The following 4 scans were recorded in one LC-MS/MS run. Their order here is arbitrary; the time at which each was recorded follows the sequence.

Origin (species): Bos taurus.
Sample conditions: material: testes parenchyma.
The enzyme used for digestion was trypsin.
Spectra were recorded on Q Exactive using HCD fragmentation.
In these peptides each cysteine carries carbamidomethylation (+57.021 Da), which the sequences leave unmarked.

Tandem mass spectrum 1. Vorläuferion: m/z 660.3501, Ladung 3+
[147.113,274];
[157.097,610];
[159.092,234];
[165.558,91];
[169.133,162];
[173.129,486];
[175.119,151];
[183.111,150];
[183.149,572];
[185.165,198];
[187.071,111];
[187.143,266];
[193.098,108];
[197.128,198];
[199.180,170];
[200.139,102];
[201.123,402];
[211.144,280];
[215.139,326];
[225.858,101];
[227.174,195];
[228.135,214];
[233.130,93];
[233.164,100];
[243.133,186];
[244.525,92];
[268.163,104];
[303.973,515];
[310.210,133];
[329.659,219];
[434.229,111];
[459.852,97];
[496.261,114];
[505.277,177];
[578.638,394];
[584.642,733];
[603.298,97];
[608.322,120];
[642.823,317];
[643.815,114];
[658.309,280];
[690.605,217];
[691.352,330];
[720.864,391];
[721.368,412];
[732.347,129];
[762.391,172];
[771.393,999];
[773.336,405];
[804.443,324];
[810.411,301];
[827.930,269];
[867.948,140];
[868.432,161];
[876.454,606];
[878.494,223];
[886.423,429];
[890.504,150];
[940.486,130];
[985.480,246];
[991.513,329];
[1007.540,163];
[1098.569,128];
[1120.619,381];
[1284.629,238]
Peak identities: b2 (157.097), y1 (175.119), a3 (200.139), b3 (228.135), y5++ (329.659), y16+++ (584.642), y17+++ (608.322), y11++ (642.823), y5 (658.309), y13++ (720.864), y13++ 13C (721.368), y14-H2O++ (762.391), y14++ (771.393), y6 (773.336), y15++ (827.930), y16-NH3++ (867.948), y16++ (876.454), y7 (886.423), y18++ (940.486), y8 (985.480), y9 (1098.569), y11 (1284.629)
Leading candidate: VGAPLTGVGELVLDHSCVR (99%)
Elution time: 89.3 minutes

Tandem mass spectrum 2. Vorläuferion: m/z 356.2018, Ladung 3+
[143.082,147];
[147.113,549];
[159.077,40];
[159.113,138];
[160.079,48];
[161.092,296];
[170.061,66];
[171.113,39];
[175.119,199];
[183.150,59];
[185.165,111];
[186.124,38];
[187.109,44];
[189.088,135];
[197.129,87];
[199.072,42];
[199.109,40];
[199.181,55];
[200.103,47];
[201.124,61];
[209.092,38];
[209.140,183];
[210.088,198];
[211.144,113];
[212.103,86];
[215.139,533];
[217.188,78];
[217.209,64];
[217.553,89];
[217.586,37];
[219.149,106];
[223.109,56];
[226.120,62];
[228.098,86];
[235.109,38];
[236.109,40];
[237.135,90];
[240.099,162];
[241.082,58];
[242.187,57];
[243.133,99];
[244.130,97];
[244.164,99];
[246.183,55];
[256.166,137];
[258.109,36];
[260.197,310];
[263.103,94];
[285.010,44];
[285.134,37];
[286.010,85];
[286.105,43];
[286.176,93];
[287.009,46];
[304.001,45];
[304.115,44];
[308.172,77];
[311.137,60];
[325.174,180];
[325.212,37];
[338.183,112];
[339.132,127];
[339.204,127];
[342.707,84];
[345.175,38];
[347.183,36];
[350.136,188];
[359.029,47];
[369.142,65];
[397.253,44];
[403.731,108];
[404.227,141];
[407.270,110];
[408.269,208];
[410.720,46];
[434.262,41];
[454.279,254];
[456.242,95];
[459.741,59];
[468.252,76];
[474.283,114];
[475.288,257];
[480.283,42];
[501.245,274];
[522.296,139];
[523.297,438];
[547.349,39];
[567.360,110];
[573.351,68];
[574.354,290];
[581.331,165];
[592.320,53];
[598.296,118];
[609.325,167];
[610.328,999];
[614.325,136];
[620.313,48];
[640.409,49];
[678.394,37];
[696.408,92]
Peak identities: y1 (147.113), a2 (215.139), y2-H2O (242.187), b2 (243.133), y2 (260.197), y3 (397.253), y7-H2O++ (403.731), y7-NH3++ (404.227), y4 (454.279), y8-H2O++ (468.252), y5 (567.360), y6-H2O (678.394), y6 (696.408)
Leading candidate: LEQELGHLK (99%)
Elution time: 32.1 minutes

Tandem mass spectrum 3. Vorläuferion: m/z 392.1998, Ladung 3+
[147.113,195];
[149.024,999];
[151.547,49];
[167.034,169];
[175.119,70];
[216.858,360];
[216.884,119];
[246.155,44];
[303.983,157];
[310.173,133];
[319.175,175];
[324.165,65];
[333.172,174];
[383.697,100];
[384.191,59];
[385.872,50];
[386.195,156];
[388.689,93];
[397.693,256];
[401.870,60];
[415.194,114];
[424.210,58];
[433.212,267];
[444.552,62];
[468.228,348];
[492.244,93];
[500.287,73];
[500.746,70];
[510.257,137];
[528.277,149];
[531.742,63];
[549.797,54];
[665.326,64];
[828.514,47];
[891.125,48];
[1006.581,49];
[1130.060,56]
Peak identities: y1 (147.113), y2 (310.173), y5++ (324.165), b5++ (333.172), prec-H2O+++ (386.195), b6-H2O++ (388.689), b6++ (397.693), b3 (415.194), b7-H2O++ (424.210), b7++ (433.212), y4-H2O (492.244), a4 (500.287), y4 (510.257), b4 (528.277)
Leading candidate: ERELHEAYK (99%)
Elution time: 17.3 minutes

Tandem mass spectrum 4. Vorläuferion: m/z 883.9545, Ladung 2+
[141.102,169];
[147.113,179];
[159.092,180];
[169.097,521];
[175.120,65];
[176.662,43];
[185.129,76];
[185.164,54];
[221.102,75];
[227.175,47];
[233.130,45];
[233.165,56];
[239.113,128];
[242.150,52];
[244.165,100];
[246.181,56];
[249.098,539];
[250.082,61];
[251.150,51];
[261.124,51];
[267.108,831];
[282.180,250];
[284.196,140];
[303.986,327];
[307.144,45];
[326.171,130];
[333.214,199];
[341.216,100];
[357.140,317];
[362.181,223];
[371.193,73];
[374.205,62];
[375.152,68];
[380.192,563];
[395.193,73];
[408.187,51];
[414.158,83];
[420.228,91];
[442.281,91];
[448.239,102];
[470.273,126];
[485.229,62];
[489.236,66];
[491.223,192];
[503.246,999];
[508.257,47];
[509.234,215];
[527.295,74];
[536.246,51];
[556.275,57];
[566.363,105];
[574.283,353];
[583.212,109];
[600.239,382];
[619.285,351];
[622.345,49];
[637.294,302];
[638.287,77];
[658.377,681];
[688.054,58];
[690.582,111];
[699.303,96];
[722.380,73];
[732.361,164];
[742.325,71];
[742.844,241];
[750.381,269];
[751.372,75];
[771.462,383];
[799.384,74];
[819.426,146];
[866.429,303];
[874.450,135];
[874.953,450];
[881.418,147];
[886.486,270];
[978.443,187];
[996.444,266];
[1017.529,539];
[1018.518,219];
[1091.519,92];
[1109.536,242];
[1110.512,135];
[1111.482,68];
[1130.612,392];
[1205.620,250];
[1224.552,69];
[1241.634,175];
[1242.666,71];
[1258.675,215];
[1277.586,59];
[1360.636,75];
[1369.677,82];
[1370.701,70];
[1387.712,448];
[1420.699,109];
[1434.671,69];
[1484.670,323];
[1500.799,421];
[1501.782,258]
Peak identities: y1 (147.113), a2 (239.113), int. QL (242.150), y2 (246.181), b2-H2O (249.098), int. HL (251.150), b2 (267.108), int. DLP (326.171), y3 (333.214), b3-H2O (362.181), int. LEQ (371.193), b3 (380.192), y4 (448.239), b4-H2O (491.223), b4 (509.234), b5-H2O (619.285), b5 (637.294), y6 (658.377), a6 (722.380), b6-H2O (732.361), b6 (750.381), y7 (771.462), y14++ (819.426), prec-H2O++ (874.953), b7 (881.418), y8 (886.486), b8-H2O (978.443), b8 (996.444), y9 (1017.529), b9-H2O (1091.519), b9 (1109.536), y10 (1130.612), y11-NH3 (1241.634), y11 (1258.675), y12 (1387.712), y13 (1500.799)
Leading candidate: EHLEQLMDLPLDSVK (99%)
Elution time: 88.7 minutes